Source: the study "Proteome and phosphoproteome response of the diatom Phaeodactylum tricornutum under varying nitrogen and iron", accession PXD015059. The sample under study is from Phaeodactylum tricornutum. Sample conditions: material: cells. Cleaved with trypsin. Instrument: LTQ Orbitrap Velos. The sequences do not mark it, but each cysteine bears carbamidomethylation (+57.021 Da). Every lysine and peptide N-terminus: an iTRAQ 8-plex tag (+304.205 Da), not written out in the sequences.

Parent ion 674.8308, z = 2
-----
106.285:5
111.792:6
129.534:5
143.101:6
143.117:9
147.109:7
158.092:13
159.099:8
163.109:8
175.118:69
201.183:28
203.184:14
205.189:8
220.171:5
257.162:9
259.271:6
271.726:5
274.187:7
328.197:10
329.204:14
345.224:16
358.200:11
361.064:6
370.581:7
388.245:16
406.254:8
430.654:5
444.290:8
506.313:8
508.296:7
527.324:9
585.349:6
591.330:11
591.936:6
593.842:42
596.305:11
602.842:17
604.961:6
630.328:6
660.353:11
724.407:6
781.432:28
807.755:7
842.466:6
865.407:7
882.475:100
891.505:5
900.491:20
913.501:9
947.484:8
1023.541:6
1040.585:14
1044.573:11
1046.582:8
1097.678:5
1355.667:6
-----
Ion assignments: y_1 175.118 | y_2 274.187 | y_3 345.224 | y_4 444.290 | b_1 406.254 | b_3 591.330 | y_1-NH3 158.092 | y_2-NH3 257.162 | y_3-NH3 328.197 | y_5-CH4SO 527.324 | b_4-H3PO4 660.353
Potential peptides: {"TGQS(+79.97)M(+15.99)VAVR": "70%", "T(+79.97)GQSM(+15.99)VAVR": "30%"}
These differ only in where the modification sits.
Source protein: Uncharacterized protein (PTTT1_LOCUS12845, A0A8J9T1Z9)
Taxon: Phaeodactylum tricornutum
Precursor neutral mass: 1347.647 Da